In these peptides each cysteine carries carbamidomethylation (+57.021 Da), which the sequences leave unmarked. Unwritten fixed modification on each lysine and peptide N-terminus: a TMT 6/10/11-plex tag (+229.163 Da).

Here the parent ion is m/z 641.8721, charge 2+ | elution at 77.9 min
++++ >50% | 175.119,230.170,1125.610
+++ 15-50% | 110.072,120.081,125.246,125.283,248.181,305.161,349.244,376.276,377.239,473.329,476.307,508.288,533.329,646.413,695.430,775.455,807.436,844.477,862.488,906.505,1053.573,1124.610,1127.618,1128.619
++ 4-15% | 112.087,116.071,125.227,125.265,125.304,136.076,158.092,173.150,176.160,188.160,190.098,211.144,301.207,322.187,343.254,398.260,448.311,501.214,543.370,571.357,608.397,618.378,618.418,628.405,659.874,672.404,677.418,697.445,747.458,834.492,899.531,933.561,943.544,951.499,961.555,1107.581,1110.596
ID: FVGLESVFR (prob. 99%)
Theoretical neutral mass: 1281.7284 Da | Precursor error: +1.0 ppm | Explained intensity: 53% | Cleavages seen: 8 of 8 | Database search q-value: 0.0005 | From protein: Prostaglandin reductase 3 (PTGR3, A0A8C5F5N3) | Protein's organism: Gadus morhua | Precursor neutral mass: 1281.730 Da | Residues whose order the peaks leave open: none
Ion assignments:
  112.09 imm(R-NH3)
  120.08 imm(F)
  158.09 y1-NH3
  175.12 y1
  230.17 whole tag
  305.16 y2-NH3
  322.19 y2
  349.24 a1
  377.24 b1
  448.31 a2
  476.31 b2
  508.29 y4
  533.33 b3
  618.42 a4
  628.41 b4-H2O
  646.41 b4
  747.46 a5
  775.46 b5
  807.44 y7
  834.49 a6
  844.48 b6-H2O
  862.49 b6
  906.51 y8
  933.56 a7
  943.54 b7-H2O
  961.56 b7

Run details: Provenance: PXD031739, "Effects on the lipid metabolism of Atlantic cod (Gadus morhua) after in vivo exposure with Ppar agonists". Sampled organism(s): Gadus morhua. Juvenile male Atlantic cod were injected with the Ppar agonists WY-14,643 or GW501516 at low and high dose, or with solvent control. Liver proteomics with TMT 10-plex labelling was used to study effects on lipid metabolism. The protease here was trypsin. Fragment spectra were generated by HCD and measured on Q Exactive.